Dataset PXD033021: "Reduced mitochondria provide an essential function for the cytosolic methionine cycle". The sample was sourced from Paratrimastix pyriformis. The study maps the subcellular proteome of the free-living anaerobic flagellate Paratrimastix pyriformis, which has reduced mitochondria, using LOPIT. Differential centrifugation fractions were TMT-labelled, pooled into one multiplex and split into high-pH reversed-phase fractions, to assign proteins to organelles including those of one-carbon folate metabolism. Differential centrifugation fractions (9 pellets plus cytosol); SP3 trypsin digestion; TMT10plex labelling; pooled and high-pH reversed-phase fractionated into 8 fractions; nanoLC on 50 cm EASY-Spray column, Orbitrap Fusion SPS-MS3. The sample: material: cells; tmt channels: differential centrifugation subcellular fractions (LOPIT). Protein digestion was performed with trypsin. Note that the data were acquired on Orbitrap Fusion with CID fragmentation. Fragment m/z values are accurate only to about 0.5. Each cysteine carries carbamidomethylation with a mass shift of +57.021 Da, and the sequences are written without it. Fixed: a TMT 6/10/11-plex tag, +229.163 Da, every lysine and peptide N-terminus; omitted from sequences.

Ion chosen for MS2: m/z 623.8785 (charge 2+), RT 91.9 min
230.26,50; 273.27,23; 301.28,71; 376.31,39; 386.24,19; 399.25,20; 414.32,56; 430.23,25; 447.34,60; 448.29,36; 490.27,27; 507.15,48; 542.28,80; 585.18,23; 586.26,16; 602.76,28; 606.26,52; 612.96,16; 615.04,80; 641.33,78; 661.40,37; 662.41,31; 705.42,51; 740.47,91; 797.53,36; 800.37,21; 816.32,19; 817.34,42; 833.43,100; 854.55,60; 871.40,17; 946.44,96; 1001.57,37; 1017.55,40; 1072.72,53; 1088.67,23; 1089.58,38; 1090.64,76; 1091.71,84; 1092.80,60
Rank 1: AIQVVGGFAR
Certainty: 99%
Theoretical neutral mass: 1245.7396 Da
Precursor error: +2.2 ppm
Explained intensity: 58%
Bond coverage: 9 of 9
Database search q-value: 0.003
Protein match: proline--tRNA ligase (PAPYR_8004, A0ABQ8UBN1)
Protein positions: 503-512
Protein's organism: Paratrimastix pyriformis
Observed mass: 1245.742 Da
Order not fixed by the main ion series: none
Annotated peaks: 273.27 a1, 301.28 b1, 386.24 a2, 414.32 b2, 490.27 y5-NH3, 507.15 y5, 542.28 b3, 606.26 y6, 615.04 p-H2O^2, 641.33 b4, 705.42 y7, 740.47 b5, 797.53 b6, 816.32 y8-NH3, 833.43 y8, 854.55 b7, 946.44 y9, 1001.57 b8, 1072.72 b9